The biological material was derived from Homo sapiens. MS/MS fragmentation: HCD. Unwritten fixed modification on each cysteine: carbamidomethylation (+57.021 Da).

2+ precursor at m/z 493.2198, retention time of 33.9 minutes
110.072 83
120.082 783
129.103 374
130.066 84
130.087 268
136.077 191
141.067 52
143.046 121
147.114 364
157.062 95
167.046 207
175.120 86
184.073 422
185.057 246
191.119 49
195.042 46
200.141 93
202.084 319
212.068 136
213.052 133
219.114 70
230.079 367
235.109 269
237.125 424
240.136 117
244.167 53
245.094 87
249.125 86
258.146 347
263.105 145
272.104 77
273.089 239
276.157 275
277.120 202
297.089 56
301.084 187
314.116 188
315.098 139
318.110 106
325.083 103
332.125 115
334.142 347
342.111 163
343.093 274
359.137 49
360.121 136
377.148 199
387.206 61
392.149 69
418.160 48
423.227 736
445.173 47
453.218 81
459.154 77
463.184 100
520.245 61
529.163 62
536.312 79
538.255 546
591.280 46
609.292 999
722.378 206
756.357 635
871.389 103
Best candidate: NDFADFEK (99%)
PTMs: none; Formula: C44H60N10O16; Calculated mass: 984.4189 Da; Cleavages seen: 7 of 7; Source protein: Polyunsaturated fatty acid 5-lipoxygenase (ALOX5, P09917); Measured neutral mass: 984.425 Da; Residues whose order the peaks leave open: none
Labelled peaks:
110.072 83 none
120.082 783 imm F
129.103 374 y1-H2O
130.066 84 none
130.087 268 y1-NH3
136.077 191 none
141.067 52 none
143.046 121 none
147.114 364 y1
157.062 95 none
167.046 207 none
175.120 86 none
184.073 422 none
185.057 246 none
191.119 49 FA-CO internal
195.042 46 none
200.141 93 none
202.084 319 a2
212.068 136 b2-H2O
213.052 133 b2-NH3
219.114 70 FA internal
230.079 367 b2
235.109 269 DF-CO internal
237.125 424 none
240.136 117 none
244.167 53 none
245.094 87 none
249.125 86 FE-CO internal
258.146 347 y2-H2O
263.105 145 DF internal
272.104 77 none
273.089 239 none
276.157 275 y2
277.120 202 FE internal
297.089 56 none
301.084 187 none
314.116 188 none
315.098 139 none
318.110 106 none
325.083 103 none
332.125 115 none
334.142 347 DFA internal
342.111 163 none
343.093 274 none
359.137 49 b3-H2O
360.121 136 b3-NH3
377.148 199 b3
387.206 61 none
392.149 69 DFE internal
418.160 48 none
423.227 736 y3
445.173 47 none
453.218 81 none
459.154 77 none
463.184 100 ADFE internal
520.245 61 y4-H2O
529.163 62 none
536.312 79 none
538.255 546 y4
591.280 46 y5-H2O
609.292 999 y5
722.378 206 none
756.357 635 y6
871.389 103 y7